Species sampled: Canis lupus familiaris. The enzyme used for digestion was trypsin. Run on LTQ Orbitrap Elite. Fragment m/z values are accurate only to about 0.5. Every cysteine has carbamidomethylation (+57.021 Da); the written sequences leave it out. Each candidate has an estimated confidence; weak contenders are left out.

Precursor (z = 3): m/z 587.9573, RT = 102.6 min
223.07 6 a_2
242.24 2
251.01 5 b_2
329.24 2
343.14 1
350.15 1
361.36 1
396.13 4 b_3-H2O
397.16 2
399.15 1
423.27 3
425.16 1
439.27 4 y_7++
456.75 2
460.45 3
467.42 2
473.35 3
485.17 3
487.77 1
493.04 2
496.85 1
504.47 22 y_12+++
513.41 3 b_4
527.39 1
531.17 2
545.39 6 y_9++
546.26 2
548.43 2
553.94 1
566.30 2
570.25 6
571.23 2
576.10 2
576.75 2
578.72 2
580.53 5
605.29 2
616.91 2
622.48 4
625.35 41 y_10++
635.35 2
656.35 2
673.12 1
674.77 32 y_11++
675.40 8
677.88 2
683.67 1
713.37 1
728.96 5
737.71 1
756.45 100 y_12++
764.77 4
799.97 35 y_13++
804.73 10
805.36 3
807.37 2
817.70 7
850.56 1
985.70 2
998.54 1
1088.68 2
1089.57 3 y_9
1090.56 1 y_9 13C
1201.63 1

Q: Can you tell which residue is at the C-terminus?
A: Lysine [K].

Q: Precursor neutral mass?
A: With 1.00728 as the proton mass, (m/z − 1.00728) × 3 = 1760.850 Da.

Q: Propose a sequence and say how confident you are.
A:
- YSYVCPDLVKEFNK (0.99)

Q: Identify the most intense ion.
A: m/z 756.45 is due to y_12++, that is, the last 12 residues (YVCPDLVKEFNK), charge 2+.

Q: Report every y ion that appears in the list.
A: y7, y9, y10, y11, y12 and y13.